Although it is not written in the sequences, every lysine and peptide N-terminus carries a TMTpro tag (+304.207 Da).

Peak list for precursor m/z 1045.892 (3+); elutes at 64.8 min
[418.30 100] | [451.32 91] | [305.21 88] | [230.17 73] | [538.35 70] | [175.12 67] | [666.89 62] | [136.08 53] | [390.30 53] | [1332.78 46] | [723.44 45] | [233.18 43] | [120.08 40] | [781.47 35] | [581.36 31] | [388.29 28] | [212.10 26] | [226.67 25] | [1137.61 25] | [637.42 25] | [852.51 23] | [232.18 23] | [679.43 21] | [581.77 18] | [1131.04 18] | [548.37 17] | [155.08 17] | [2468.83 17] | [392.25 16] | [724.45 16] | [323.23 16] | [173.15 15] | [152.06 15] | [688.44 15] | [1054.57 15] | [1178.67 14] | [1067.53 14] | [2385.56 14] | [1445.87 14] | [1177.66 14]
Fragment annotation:
b1 418.30
y1 451.32
cleaved tag 305.21
y2 538.35
b6++ 666.89
imm. Y 136.08
a1 390.30
b6 1332.78
b7++ 723.44
imm. F 120.08
y5 781.47
b2 581.36
int. PN 212.10
y9-CH4SO 1137.61
y3 637.42
y6 852.51
y4 724.45
y8 1054.57
b7 1445.87
Ranked matches: {"IYFGKDIPNMFM(+15.99)DSAGSVSK": 0.60, "IYFGKDIPNM(+15.99)FMDSAGSVSK": 0.35}
Too few site-determining ions to place the modification firmly.
Protein match: Erlin-2 (ERLIN2, O94905)
Residues: 295-314
Measured neutral mass: 3134.654 Da

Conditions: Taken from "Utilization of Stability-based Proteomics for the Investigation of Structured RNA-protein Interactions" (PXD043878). The sample was prepared from Homo sapiens. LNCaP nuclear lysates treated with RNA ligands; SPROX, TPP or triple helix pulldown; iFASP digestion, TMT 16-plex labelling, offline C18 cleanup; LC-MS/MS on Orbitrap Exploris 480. The peptides come from proteins digested with trypsin. MS/MS on Orbitrap Exploris 480, fragmentation by HCD.